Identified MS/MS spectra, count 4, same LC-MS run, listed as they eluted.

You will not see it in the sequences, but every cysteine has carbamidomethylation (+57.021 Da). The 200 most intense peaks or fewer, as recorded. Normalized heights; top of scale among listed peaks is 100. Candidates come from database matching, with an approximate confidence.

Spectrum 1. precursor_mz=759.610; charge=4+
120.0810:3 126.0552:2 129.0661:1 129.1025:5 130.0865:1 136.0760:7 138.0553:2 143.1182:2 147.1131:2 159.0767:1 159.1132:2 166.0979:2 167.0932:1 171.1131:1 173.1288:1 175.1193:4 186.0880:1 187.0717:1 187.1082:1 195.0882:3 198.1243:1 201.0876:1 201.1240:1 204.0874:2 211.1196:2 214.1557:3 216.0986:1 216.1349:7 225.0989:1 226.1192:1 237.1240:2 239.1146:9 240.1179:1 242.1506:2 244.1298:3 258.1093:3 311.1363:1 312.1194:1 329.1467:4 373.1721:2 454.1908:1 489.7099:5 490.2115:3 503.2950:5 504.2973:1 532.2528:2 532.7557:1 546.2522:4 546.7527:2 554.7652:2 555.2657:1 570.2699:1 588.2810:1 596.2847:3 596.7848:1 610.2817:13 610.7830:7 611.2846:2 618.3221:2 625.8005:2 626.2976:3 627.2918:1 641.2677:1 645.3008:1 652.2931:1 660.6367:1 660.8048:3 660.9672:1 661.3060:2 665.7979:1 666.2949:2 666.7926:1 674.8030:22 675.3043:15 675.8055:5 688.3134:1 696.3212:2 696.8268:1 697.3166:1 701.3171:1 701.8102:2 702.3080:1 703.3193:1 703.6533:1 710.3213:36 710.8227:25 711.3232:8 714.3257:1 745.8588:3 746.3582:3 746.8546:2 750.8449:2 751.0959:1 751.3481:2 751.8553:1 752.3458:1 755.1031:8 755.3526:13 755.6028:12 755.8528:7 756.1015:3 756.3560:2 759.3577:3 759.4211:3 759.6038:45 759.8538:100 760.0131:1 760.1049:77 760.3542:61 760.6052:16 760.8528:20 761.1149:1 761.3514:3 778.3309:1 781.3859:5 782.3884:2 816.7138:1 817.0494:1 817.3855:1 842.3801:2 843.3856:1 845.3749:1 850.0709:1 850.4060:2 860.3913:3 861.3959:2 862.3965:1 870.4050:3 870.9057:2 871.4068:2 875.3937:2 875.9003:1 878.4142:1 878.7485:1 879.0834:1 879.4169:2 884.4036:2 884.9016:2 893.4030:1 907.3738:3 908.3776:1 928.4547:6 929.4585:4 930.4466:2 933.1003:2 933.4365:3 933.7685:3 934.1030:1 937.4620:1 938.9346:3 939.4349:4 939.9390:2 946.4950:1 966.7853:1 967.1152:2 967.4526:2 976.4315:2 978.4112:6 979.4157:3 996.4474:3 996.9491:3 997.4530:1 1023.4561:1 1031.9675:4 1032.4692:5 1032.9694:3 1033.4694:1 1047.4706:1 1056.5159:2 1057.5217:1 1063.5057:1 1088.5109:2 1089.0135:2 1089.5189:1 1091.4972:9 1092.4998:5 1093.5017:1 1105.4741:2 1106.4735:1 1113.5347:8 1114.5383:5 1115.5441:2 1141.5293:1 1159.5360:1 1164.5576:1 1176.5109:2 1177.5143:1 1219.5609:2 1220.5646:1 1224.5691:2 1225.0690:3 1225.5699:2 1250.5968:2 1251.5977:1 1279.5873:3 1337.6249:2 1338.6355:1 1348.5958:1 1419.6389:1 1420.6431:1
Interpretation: HTYSVGSQIADHSDSLSHGQFYDTNIR
Reliability: 0.99
Elemental formula: C130H191N39O46
Labelled peaks:
120.0810	immonium F
136.0760	immonium Y
175.1193	y1
211.1196	a2
226.1192	internal-SVG-18
239.1146	b2
240.1179	b2 iso1
244.1298	internal-SVG
503.2950	y4
504.2973	y4 iso1
570.2699	b5-18
588.2810	b5
618.3221	y5
625.8005	y10(2+)
626.2976	y16(3+)
627.2918	b6-18
645.3008	b6
660.6367	b19(3+)
660.8048	y11-17(2+)
660.9672	b19(3+) iso1
661.3060	b19(3+) iso2
688.3134	y18(3+)
714.3257	b7-18
755.1031	precursor-18(4+)
755.3526	precursor-17(4+)
755.6028	precursor-17(4+) iso1
755.8528	precursor-17(4+) iso2
756.1015	precursor-17(4+) iso3
759.6038	precursor(4+)
759.8538	precursor(4+) iso1
760.1049	precursor(4+) iso2
760.3542	precursor(4+) iso3
781.3859	y6
782.3884	y6 iso1
816.7138	y22(3+)
817.0494	y22(3+) iso1
817.3855	y22(3+) iso2
842.3801	b8-18
843.3856	b8-18 iso1
860.3913	b8
861.3959	b8 iso1
862.3965	b8 iso2
870.4050	y15(2+)
870.9057	y15(2+) iso1
871.4068	y15(2+) iso2
884.4036	b17-18(2+)
884.9016	b17-18(2+) iso1
893.4030	b17(2+)
928.4547	y7
929.4585	y7 iso1
933.1003	y25(3+)
933.4365	y25(3+) iso1
933.7685	y25(3+) iso2
934.1030	y25(3+) iso3
938.9346	y16(2+)
939.4349	y16(2+) iso1
939.9390	y16(2+) iso2
966.7853	y26(3+)
967.1152	y26(3+) iso1
967.4526	y26(3+) iso2
996.4474	y17(2+)
996.9491	y17(2+) iso1
997.4530	y17(2+) iso2
1023.4561	y18-17(2+)
1031.9675	y18(2+)
1032.4692	y18(2+) iso1
1032.9694	y18(2+) iso2
1033.4694	y18(2+) iso3
1056.5159	y8
1057.5217	y8 iso1
1088.5109	y19(2+)
1089.0135	y19(2+) iso1
1089.5189	y19(2+) iso2
1113.5347	y9
1114.5383	y9 iso1
1115.5441	y9 iso2
1141.5293	b11-18
1159.5360	b11
1224.5691	y22(2+)
1225.0690	y22(2+) iso1
1225.5699	y22(2+) iso2
1250.5968	y10
1251.5977	y10 iso1
1337.6249	y11
1338.6355	y11 iso1

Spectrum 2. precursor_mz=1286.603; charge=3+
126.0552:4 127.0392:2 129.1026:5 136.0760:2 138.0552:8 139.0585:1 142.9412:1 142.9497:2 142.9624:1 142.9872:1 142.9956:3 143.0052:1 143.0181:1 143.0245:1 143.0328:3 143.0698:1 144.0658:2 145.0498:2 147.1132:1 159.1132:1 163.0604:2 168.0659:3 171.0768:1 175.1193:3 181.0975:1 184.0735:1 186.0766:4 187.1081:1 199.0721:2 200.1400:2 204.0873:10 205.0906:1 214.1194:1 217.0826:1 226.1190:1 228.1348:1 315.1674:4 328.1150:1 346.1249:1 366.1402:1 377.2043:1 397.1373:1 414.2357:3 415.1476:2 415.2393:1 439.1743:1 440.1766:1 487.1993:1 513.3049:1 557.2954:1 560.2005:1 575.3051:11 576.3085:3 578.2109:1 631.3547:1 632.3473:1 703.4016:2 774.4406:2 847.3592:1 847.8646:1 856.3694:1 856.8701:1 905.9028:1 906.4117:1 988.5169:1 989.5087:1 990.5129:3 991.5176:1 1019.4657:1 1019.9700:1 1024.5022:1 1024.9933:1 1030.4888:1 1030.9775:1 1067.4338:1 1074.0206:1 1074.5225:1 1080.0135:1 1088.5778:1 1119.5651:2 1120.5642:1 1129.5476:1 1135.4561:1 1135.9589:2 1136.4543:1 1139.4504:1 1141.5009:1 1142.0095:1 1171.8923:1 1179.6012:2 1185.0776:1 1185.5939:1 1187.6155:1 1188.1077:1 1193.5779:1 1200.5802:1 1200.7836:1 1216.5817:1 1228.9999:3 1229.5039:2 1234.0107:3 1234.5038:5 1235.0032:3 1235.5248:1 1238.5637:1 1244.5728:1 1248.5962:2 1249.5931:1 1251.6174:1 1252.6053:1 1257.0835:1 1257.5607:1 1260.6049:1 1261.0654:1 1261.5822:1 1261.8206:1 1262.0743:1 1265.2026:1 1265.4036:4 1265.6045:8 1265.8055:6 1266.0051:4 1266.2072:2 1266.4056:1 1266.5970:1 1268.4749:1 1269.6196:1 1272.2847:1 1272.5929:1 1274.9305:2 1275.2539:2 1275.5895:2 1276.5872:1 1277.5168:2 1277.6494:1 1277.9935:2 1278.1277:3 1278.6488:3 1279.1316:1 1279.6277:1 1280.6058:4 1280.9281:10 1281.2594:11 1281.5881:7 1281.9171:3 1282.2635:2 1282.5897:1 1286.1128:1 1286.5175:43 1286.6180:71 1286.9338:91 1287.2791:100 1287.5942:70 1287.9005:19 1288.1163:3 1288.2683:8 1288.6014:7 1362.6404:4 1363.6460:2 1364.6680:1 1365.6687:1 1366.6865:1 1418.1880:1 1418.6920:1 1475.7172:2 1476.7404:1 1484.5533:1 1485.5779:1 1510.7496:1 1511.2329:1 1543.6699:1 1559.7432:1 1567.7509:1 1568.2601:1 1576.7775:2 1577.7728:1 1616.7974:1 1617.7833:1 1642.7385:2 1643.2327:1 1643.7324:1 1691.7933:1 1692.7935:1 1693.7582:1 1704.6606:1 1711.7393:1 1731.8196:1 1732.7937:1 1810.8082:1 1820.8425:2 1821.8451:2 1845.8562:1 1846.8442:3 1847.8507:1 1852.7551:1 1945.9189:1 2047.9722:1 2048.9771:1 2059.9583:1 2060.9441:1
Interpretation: ESESYENGKDETDKVVNIEDTLNEESEAKPTTEK
Reliability: 0.99
Elemental formula: C159H253N41O70
Labelled peaks:
129.1026	y1-18
136.0760	immonium Y
147.1132	y1
199.0721	b2-18
217.0826	b2
328.1150	b3-18
346.1249	b3
377.2043	y3
415.1476	b4-18
557.2954	y5-18
575.3051	y5
576.3085	y5 iso1
578.2109	b5-18
703.4016	y6
774.4406	y7
847.3592	b15-18(2+)
847.8646	b15-18(2+) iso1
856.3694	b15(2+)
856.8701	b15(2+) iso1
905.9028	b16(2+)
906.4117	b16(2+) iso1
990.5129	y9
991.5176	y9 iso1
1019.4657	b18(2+)
1019.9700	b18(2+) iso1
1024.5022	y18(2+)
1074.0206	y19(2+)
1074.5225	y19(2+) iso1
1119.5651	y10
1120.5642	y10 iso1
1139.4504	b10
1141.5009	b20(2+)
1142.0095	b20(2+) iso1
1187.6155	y21(2+)
1188.1077	y21(2+) iso1
1248.5962	y11
1249.5931	y11 iso1
1280.6058	precursor-18(3+)
1362.6404	y12
1363.6460	y12 iso1
1475.7172	y13
1484.5533	b13
1559.7432	y14-17
1576.7775	y14
1577.7728	y14 iso1
1691.7933	y15
1692.7935	y15 iso1
1711.7393	b15
1732.7937	b31-17(2+)
1810.8082	b16
1820.8425	y16
1821.8451	y16 iso1
2047.9722	y18
2048.9771	y18 iso1

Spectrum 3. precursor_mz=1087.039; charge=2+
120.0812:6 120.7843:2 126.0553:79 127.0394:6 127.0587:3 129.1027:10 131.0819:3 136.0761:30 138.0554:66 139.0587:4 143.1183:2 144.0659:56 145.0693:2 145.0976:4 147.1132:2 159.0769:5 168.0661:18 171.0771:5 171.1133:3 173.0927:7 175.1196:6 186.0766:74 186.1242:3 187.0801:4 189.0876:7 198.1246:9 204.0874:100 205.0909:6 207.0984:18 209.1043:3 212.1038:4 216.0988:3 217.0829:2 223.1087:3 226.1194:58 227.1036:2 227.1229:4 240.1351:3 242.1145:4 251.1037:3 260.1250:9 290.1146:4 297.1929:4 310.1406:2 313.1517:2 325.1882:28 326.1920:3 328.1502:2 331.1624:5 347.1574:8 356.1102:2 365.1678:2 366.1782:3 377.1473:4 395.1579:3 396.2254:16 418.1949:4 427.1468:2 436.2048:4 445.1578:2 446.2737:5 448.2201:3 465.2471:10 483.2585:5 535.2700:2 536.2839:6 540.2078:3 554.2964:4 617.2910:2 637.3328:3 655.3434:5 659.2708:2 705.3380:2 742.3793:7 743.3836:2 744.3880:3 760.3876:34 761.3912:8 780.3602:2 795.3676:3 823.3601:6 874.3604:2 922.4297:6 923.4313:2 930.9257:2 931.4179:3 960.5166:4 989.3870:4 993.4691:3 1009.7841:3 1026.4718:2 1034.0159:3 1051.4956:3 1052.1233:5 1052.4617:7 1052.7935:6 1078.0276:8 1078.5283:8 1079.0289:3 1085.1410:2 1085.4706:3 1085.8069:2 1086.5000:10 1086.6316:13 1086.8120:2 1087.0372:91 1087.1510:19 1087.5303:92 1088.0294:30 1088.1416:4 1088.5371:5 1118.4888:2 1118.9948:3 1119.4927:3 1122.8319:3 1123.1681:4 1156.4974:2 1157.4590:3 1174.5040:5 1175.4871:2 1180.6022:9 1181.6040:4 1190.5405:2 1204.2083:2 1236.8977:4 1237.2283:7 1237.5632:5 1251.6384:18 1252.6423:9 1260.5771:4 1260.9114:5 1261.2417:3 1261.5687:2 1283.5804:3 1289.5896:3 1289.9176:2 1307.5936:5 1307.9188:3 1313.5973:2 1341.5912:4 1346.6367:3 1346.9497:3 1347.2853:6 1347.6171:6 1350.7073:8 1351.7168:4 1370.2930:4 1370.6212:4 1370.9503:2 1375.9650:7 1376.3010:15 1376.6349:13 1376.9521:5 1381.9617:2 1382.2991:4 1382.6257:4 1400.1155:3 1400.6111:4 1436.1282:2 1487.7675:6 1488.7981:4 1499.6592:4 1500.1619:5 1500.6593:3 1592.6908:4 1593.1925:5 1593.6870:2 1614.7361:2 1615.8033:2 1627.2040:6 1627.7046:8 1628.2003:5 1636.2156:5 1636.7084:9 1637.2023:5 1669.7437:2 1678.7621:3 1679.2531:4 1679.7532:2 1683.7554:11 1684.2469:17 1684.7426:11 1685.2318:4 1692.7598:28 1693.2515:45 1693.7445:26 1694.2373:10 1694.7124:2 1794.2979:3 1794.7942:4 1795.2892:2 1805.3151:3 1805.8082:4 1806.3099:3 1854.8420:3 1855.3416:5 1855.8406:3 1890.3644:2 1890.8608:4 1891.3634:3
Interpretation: EEDALQHVAGYTVAQDISAR
Reliability: 0.90
Elemental formula: C92H145N27O34
Labelled peaks:
136.0761	immonium Y
175.1196	y1
356.1102	b3-18
427.1468	b4-18
445.1578	b4
446.2737	y4
744.3880	y14(2+)
795.3676	a7
823.3601	b7
922.4297	b8
923.4313	b8 iso1
960.5166	y9
993.4691	b9
1078.0276	precursor-18(2+)
1078.5283	precursor-18(2+) iso1
1079.0289	precursor-18(2+) iso2
1087.0372	precursor(2+)
1087.5303	precursor(2+) iso1
1088.0294	precursor(2+) iso2
1088.5371	precursor(2+) iso3
1180.6022	y11
1181.6040	y11 iso1
1251.6384	y12
1252.6423	y12 iso1
1350.7073	y13
1351.7168	y13 iso1
1487.7675	y14

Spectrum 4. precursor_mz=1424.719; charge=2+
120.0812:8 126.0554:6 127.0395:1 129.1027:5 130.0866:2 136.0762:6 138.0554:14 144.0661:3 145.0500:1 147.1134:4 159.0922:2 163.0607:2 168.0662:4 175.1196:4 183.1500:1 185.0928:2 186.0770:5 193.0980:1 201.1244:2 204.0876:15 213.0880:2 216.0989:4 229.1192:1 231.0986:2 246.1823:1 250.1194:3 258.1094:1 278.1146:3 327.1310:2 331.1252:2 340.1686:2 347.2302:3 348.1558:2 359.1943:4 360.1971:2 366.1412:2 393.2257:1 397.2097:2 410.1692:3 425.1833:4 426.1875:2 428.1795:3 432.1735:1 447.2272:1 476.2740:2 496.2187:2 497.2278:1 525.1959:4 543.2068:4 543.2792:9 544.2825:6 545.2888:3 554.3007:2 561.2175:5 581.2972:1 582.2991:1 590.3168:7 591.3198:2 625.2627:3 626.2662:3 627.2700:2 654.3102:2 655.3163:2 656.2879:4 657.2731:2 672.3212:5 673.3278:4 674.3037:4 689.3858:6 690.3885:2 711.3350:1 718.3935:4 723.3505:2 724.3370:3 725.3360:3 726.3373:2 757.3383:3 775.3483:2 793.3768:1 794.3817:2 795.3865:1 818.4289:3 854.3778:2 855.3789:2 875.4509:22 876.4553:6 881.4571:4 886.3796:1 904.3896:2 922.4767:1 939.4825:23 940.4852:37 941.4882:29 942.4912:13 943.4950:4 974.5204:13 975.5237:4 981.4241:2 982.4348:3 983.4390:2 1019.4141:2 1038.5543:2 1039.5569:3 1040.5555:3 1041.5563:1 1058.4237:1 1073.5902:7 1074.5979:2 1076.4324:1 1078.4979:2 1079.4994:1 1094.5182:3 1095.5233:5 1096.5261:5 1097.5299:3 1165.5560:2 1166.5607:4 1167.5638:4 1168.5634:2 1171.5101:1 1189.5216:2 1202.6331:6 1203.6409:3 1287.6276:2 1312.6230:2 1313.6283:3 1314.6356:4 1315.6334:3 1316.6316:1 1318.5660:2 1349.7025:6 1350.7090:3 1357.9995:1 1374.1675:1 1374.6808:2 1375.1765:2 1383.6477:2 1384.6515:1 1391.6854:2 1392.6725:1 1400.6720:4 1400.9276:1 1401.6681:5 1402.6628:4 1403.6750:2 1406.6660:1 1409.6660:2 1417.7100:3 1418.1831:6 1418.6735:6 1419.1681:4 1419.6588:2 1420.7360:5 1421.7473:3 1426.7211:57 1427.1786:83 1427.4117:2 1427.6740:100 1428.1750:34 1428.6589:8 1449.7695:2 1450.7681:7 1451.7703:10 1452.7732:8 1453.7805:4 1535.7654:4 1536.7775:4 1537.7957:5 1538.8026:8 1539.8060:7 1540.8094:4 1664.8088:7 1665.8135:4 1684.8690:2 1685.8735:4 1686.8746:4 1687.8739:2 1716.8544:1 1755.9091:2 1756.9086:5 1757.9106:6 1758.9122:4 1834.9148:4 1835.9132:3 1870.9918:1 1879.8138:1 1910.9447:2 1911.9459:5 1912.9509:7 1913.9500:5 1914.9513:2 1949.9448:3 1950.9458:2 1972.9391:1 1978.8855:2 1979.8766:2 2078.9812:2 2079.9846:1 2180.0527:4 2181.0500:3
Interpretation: NYFAEVEQIAFSPSNLVPGIEPSPDK
Reliability: 0.90
Elemental formula: C130H194N30O42
Labelled peaks:
120.0812	immonium F
129.1027	y1-18
130.0866	y1-17
136.0762	immonium Y
147.1134	y1
250.1194	a2
278.1146	b2
359.1943	y3
360.1971	y3 iso1
425.1833	b3
426.1875	b3 iso1
496.2187	b4
543.2792	y5
544.2825	y5 iso1
545.2888	y5 iso2
625.2627	b5
654.3102	y6-18
672.3212	y6
724.3370	b6
939.4825	y9
1038.5543	y10
1094.5182	b9
1165.5560	b10
1312.6230	b11
1449.7695	y14

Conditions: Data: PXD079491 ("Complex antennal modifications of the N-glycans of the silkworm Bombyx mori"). Derived from Bombyx mori. The sample: extract: HILIC glycopeptide enrichment, trypsin in-solution digest. Peptides were produced with trypsin as the protease. Mass spectrometer: Q Exactive HF. Fragmentation method: HCD.